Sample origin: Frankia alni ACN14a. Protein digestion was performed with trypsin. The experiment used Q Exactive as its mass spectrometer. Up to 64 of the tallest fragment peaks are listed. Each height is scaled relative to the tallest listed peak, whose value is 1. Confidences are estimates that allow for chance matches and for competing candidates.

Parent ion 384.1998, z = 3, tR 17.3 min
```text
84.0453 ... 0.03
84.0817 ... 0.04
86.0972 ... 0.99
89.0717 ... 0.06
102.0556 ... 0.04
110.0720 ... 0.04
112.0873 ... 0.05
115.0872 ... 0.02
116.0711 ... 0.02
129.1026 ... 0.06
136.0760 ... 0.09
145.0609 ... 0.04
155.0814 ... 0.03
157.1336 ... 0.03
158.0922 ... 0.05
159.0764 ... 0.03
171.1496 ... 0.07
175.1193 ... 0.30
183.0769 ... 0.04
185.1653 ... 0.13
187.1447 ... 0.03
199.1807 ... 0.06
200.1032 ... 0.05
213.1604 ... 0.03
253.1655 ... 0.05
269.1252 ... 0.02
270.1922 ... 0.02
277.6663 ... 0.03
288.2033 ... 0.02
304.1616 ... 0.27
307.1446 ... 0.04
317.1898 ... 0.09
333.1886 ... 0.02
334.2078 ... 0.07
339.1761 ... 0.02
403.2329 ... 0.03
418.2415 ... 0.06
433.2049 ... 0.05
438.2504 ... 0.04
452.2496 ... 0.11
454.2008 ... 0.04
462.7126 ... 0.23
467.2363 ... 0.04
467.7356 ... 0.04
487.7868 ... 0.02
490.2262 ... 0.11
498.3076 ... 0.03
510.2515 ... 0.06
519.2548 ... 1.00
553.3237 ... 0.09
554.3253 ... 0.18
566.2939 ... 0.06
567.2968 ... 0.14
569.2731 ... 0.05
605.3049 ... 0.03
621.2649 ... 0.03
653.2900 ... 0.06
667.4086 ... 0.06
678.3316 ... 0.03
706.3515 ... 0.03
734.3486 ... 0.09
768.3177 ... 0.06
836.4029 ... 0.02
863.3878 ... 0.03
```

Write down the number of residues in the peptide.
A total of 9 residues.

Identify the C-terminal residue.
Arginine (R)

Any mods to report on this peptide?
No, there is none to report.

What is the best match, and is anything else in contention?
#1 ILRDYGEER - confident, 99%

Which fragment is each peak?
ion	m/z
y1	175.1193
y2	304.1616
y3	433.2049
y4	490.2262
y5	653.2900
y6	768.3177
y7 2+	462.7126
y8 2+	519.2548
b4	498.3076
y1-NH3	158.0922
y7-NH3 2+	454.2008
y8-H2O 2+	510.2515
a2	199.1807
int LR	270.1922
imm(E-H2O)	84.0453
imm(L/I)	86.0972
imm(E)	102.0556
imm(R-NH3)	112.0873
imm(Y)	136.0760